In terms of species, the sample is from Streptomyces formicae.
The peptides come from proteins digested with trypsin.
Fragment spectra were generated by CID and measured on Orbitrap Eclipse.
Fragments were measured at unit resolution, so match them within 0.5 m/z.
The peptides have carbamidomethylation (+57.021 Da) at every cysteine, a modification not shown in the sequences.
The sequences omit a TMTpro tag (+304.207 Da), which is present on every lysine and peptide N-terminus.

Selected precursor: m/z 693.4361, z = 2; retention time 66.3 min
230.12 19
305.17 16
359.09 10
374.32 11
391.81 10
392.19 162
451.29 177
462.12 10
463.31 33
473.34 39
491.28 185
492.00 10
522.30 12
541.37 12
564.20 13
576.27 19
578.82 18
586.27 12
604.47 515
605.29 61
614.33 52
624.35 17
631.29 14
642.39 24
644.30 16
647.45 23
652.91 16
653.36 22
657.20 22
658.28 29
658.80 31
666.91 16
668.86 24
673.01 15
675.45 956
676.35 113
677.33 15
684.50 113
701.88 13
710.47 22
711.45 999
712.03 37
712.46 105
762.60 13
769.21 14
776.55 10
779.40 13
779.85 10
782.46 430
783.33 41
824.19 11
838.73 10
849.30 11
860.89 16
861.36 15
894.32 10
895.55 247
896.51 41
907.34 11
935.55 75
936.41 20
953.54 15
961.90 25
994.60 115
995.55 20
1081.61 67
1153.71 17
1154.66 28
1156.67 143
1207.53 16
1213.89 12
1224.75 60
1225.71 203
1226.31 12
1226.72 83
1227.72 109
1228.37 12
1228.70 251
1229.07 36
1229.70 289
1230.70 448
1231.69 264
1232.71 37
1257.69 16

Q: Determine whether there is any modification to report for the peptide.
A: Modifications to report: none.

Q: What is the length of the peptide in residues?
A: A total of 7 residues.

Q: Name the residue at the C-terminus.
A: Lysine (K)

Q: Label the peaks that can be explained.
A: 451.29 -> y1 +K, 614.33 -> y2 +Y, 711.45 -> y3 +P, 782.46 -> y4 +A, 895.55 -> y5 +L, 994.60 -> y6 +V, 392.19 -> b1 +S, 491.28 -> b2 +V, 604.47 -> b3 +L, 675.45 -> b4 +A, 935.55 -> b6 +PY, 473.34 -> b2-H2O, 463.31 -> a2, 647.45 -> a4, 684.50 -> precursor-H2O^2, 605.29 -> b3 13C, 676.35 -> b4 13C, 783.33 -> y4 13C, 896.51 -> y5 13C, 936.41 -> b6 13C, 995.55 -> y6 13C

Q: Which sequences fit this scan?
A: SVLAPYK (0.99)

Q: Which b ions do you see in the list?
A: b1, b2, b3, b4 and b6.